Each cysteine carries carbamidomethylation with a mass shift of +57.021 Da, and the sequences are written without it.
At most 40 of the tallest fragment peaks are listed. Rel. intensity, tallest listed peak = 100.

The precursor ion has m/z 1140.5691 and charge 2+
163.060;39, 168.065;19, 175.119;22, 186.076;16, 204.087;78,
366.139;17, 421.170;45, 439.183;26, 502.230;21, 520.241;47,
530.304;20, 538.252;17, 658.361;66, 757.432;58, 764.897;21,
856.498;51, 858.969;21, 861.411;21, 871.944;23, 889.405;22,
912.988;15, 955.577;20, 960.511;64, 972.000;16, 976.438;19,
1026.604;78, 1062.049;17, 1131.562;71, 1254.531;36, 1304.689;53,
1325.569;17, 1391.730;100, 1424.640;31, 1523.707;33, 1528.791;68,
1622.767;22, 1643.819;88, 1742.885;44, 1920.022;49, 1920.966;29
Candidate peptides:
* SSYTVVDHSYDAVVVGAGGAGLR	99%
Modifications: none
Elemental formula: C99H154N28O34
Bond coverage: 14 of 22
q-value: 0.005
Precursor neutral mass: 2279.124 Da
Peptide ends: one end was not made by the enzyme
Order taken from the database: S1-Y3, Y10-D11, G16-A17, G18-L22
Peaks accounted for:
163.060;39 = n/a, 168.065;19 = n/a, 175.119;22 = y1, 186.076;16 = n/a, 204.087;78 = n/a,
366.139;17 = n/a, 421.170;45 = b4-H2O, 439.183;26 = b4, 502.230;21 = n/a, 520.241;47 = b5-H2O,
530.304;20 = y6, 538.252;17 = b5, 658.361;66 = y8, 757.432;58 = y9, 764.897;21 = y16²⁺,
856.498;51 = y10, 858.969;21 = n/a, 861.411;21 = a8, 871.944;23 = y18²⁺, 889.405;22 = b8,
912.988;15 = n/a, 955.577;20 = y11, 960.511;64 = n/a, 972.000;16 = y20²⁺, 976.438;19 = b9,
1026.604;78 = y12, 1062.049;17 = n/a, 1131.562;71 = precursor-H2O²⁺, 1254.531;36 = b11, 1304.689;53 = y14,
1325.569;17 = b12, 1391.730;100 = y15, 1424.640;31 = b13, 1523.707;33 = b14, 1528.791;68 = y16,
1622.767;22 = b15, 1643.819;88 = y17, 1742.885;44 = y18, 1920.022;49 = n/a, 1920.966;29 = n/a

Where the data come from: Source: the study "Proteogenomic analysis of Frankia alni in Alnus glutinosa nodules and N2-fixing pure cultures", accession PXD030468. Recorded for this sample: organism: Frankia alni; strain: ACN14a. Peptides were generated by digestion with trypsin. What were the spectra measured on? Q Exactive HF.